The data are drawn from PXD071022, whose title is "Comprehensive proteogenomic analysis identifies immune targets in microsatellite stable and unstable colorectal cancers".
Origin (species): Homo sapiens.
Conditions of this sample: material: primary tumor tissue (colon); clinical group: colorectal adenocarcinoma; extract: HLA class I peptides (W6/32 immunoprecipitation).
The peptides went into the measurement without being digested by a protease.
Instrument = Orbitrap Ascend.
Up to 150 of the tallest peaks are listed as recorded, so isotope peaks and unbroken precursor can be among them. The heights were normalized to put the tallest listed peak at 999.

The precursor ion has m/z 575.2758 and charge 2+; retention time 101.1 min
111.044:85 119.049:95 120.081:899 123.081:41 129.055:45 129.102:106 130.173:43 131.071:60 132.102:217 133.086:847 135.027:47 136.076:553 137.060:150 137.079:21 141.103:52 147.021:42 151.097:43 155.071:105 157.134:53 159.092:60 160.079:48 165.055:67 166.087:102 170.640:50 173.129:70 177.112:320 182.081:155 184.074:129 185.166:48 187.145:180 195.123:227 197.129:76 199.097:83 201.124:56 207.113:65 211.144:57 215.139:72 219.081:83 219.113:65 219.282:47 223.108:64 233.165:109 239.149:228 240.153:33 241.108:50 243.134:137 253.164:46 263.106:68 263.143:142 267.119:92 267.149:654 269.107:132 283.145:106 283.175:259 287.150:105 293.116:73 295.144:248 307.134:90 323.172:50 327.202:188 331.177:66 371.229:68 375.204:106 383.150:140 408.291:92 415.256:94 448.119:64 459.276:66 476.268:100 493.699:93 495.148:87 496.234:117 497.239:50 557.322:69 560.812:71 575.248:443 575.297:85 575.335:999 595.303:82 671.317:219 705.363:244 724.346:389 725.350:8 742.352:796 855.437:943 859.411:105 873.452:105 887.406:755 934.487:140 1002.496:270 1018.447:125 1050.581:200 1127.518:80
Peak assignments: 132.102 [y1 +L], 263.143 [y2 +M], 269.107 [b2 +MH], 383.150 [b3 +N], 496.234 [b4 +I], 595.303 [b5 +V], 724.346 [b6 +E], 887.406 [b7 +Y], 1018.447 [b8 +M], 859.411 [a7], 136.076 [Y immonium], 137.079 [Y immonium isotope], 497.239 [b4 isotope], 725.350 [b6 isotope]
Best match: MHNIVEYML
Estimated confidence: 0.99
Not ruled out: none
PTMs: none; Formula: C51H80N12O14S2; Calculated monoisotopic mass: 1148.5358 Da; Intensity explained: 18%; Bond coverage: 7 of 8; Neutral mass: 1148.537 Da